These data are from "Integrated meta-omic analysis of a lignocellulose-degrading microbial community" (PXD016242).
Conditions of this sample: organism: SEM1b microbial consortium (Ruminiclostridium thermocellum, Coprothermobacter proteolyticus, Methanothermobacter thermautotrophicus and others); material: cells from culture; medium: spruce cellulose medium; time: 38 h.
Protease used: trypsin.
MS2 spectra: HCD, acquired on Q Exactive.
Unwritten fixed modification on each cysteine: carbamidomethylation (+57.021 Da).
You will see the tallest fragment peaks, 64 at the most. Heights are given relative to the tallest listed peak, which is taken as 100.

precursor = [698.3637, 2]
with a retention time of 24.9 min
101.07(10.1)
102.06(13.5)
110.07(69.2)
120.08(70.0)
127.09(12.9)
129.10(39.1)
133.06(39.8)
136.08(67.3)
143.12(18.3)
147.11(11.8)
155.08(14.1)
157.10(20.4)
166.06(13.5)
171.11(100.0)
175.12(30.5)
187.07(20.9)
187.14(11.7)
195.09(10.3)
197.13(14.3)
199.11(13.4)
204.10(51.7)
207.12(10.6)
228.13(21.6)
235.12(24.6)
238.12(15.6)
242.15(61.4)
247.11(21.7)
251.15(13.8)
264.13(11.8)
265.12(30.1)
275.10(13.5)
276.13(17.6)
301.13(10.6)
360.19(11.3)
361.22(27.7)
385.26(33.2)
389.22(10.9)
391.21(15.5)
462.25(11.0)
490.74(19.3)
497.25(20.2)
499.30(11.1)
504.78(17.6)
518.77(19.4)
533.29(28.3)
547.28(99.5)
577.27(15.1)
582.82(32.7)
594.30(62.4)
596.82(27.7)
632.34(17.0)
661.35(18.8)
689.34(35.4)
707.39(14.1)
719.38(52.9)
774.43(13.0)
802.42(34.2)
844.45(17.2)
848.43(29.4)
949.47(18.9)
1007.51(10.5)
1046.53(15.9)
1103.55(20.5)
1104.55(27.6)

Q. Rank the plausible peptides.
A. {"LGAFYHLPHGVAN": "near certain"}

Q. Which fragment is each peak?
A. y1+ +N = 133.06, y2+ +A = 204.10, y4+ +GV = 360.19, y5+ +H = 497.25, y6+ +P = 594.30, y7+ +L = 707.39, y8+ +H = 844.45, y9+ +Y = 1007.51, b2+ +LG = 171.11, b3+ +A = 242.15, b4+ +F = 389.22, b6+ +YH = 689.34, b7+ +L = 802.42, b9++ +PH = 518.77, b10++ +G = 547.28, b11++ +V = 596.82, b12++ +A = 632.34, y2-NH3+ = 187.07, y6-NH3+ = 577.27, a2+ = 143.12, a4+ = 361.22, a6+ = 661.35, a7+ = 774.43, GV-CO internal = 129.10, GV internal = 157.10, HG internal = 195.09, PH-CO internal = 207.12, GVA internal = 228.13, PH internal = 235.12, HL internal = 251.15, GAF internal = 276.13, YH internal = 301.13, PHGV internal = 391.21, PHGVA internal = 462.25, immonium H = 110.07, immonium F = 120.08, immonium Y = 136.08

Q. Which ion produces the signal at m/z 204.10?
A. The ion y2+ accounts for m/z 204.10: the last 2 residues (AN), charge 1+.